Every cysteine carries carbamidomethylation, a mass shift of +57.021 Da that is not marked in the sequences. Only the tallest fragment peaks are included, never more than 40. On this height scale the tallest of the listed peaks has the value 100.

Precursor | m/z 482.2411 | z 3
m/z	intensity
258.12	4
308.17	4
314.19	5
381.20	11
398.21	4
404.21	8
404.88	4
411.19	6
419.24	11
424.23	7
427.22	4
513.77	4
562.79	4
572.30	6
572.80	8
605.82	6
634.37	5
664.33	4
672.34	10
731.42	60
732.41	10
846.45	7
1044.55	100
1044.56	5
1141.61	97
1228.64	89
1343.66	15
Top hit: TDSPPTDPSKPFR
Match probability: 0.99
PTMs: none | Mass error: +1.4 ppm | Explained intensity: 83% | Backbone bonds with an ion: 8 of 12 | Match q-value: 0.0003 | Precursor neutral mass: 1443.701 Da
What each peak is: 411.19 int PPTD | 419.24 y3 | 513.77 y9-H2O 2+ | 562.79 y10-NH3 2+ | 605.82 y11-H2O 2+ | 634.37 y5 | 672.34 y12 2+ | 731.42 y6 | 846.45 y7 | 1044.55 y9 | 1141.61 y10 | 1228.64 y11 | 1343.66 y12

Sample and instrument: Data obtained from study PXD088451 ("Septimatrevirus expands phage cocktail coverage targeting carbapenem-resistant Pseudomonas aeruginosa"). The proteins had been digested by trypsin. Instrument = timsTOF HT.